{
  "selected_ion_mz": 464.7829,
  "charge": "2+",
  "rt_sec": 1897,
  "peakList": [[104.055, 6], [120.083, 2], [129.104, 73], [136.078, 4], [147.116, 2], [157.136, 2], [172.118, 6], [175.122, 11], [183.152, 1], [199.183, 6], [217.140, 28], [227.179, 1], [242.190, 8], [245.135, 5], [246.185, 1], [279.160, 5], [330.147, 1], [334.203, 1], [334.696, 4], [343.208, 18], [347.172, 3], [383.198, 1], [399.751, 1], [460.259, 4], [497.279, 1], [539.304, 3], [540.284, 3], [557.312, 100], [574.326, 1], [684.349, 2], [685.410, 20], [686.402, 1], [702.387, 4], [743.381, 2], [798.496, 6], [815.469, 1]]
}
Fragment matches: [(147.116, "y1 +K"), (574.326, "y5"), (702.387, "y6 +Q"), (815.469, "y7 +I"), (227.179, "b2 +II"), (129.104, "y1-H2O"), (199.183, "a2")]
Leading candidate: IIQENIAK
Estimated confidence: 90%
Precursor mass error: +13.2 ppm
Intensity explained: 26%
Bonds covered: 4 of 7
From protein: 16S rRNA (Guanine(966)-N(2))-methyltransferase RsmD (rsmD, A0A1D2KPV4)
Location: 79-86
Protein's organism: Brochothrix thermosphacta
Neutral mass: 927.551 Da

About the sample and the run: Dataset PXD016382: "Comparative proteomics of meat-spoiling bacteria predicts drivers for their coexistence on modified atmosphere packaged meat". Digestion was done with trypsin. The peptide ions were fragmented by HCD; the mass spectrometer was Q Exactive HF-X.